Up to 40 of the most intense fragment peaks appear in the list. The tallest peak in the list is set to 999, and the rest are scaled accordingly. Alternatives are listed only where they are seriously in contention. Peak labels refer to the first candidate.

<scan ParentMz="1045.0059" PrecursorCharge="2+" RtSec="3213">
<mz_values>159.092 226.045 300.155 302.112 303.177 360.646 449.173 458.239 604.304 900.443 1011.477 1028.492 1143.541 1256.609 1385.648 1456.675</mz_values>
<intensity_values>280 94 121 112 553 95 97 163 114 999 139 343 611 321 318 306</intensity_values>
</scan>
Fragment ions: 900.443 [y8] | 1143.541 [y10] | 303.177 [y2] | 1028.492 [y9] | 1256.609 [y11] | 1385.648 [y12] | 1456.675 [y13] | 159.092 [immonium W] | 1011.477 [y9-NH3] | 300.155 [b3] | 604.304 [y5] | 302.112 [int(DW)]
Sequences that fit: {"ALDWFAELDQPAQSVDQR": 0.99}
Mods: none
Monoisotopic mass: 2087.9912 Da
Intensity explained: 90%
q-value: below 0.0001
Species: Amycolatopsis mediterranei
Measured neutral mass: 2087.997 Da

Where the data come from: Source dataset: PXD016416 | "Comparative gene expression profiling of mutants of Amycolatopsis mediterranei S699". Species of origin: Amycolatopsis mediterranei S699. Conditions of this sample: material: cells. Digestion enzyme: trypsin. Instrument for these spectra: Q Exactive.